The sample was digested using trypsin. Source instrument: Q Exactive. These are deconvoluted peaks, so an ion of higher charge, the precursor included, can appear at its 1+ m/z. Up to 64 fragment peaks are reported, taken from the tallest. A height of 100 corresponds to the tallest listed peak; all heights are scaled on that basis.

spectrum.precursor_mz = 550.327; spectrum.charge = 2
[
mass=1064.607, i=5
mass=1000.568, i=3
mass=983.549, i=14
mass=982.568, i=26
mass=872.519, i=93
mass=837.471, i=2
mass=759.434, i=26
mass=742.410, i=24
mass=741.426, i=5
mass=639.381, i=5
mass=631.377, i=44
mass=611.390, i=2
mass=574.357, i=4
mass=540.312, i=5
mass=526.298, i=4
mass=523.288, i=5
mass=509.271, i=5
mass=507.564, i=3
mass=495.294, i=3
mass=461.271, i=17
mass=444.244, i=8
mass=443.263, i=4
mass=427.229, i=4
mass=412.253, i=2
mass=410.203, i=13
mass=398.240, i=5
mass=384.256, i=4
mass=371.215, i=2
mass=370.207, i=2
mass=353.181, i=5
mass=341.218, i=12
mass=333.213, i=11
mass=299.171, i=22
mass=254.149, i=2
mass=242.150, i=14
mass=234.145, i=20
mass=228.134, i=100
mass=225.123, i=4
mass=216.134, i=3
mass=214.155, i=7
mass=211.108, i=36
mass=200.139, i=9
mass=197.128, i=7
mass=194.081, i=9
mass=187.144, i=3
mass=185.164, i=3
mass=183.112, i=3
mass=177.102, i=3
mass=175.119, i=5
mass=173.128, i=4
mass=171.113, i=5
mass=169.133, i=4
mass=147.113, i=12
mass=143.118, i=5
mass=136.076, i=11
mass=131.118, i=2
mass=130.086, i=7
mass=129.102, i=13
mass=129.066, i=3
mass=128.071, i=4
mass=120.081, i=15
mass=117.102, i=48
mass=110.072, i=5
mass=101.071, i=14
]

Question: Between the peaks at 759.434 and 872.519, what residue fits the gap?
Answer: A difference of 113.085 is observed; it matches leucine or isoleucine (L/I), residue mass 113.084.

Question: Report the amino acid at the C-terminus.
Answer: Lysine, i.e. K.

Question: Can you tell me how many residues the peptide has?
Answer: Length: 10 residues.

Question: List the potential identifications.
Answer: VQLQGIQVSK
Est. probability: 0.99

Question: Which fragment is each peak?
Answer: y1 147.113, y2 234.145, y3 333.213, y4 461.271, y5 574.357, y6 631.377, y7 759.434, y8 872.519, y9 1000.568, b2 228.134, b3 341.218, b5 526.298, b6 639.381, y1-H2O 129.102, y1-NH3 130.086, y2-H2O 216.134, y4-H2O 443.263, y4-NH3 444.244, y7-H2O 741.426, y7-NH3 742.410, y7-H2O++ 371.215, y9-H2O 982.568, y9-NH3 983.549, b2-NH3 211.108, b5-NH3 509.271, a2 200.139, a6 611.390, internal GI-CO 143.118, internal GI 171.113, internal QL-CO 214.155, internal QL 242.150, internal LQG 299.171, internal QLQ 370.207, internal GIQV 398.240, internal LQGI 412.253, internal QLQG 427.229, Imm-Q 101.071